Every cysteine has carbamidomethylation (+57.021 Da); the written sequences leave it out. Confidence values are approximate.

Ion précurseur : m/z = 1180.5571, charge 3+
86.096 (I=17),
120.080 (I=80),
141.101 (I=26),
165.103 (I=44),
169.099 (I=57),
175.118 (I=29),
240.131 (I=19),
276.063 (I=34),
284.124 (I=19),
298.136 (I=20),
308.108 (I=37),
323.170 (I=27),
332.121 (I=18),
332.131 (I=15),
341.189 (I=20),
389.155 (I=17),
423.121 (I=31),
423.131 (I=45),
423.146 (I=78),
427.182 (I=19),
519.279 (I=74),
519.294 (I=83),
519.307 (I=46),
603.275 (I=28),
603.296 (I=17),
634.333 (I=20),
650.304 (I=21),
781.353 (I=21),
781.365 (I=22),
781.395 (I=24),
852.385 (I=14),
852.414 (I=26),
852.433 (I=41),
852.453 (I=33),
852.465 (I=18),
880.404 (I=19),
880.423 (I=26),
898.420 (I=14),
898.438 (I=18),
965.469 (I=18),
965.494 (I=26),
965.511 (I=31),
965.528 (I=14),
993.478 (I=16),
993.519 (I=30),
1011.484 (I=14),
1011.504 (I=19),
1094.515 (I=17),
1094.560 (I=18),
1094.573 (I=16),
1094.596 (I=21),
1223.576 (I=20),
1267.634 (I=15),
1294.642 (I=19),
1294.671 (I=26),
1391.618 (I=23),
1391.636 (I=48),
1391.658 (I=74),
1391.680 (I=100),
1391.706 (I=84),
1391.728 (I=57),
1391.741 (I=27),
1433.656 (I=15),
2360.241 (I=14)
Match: FCDLPGVMQHFTIPAATFDPAEELAFDGSSIR
Estimated confidence: 0.90
Molecular formula: C159H235N39O49S2 | Monoisotopic mass: 3538.6537 Da | Mass error: -1.2 ppm | Order not shown by the fragments: F1-C2, L4-T12, I13-D19, F26-D27, G28-I31
Peak labels: y1 at 175.118 | y5 at 519.294 | y7 at 781.395 | y8 at 852.414 | y9 at 965.511 | y10 at 1094.560 | y11 at 1223.576 | y12 at 1294.642 | y13 at 1391.680 | b2 at 308.108 | b3 at 423.131 | b12 at 1433.656 | y11-H2O^2+ at 603.296 | int DPA at 284.124 | int PAEE at 427.182 | immonium L/I at 86.096 | immonium F at 120.080

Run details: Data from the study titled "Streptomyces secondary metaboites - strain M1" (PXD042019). The sample analysed here came from Streptomyces globisporus. Experimental condition: strain: M1 (rhizosphere isolate); material: mycelium (intracellular proteins); time: 3 days; extract: tryptic/Lys-C peptides of TCA-precipitated protein. The peptides come from proteins digested with trypsin. The peptides were measured on TripleTOF 5600.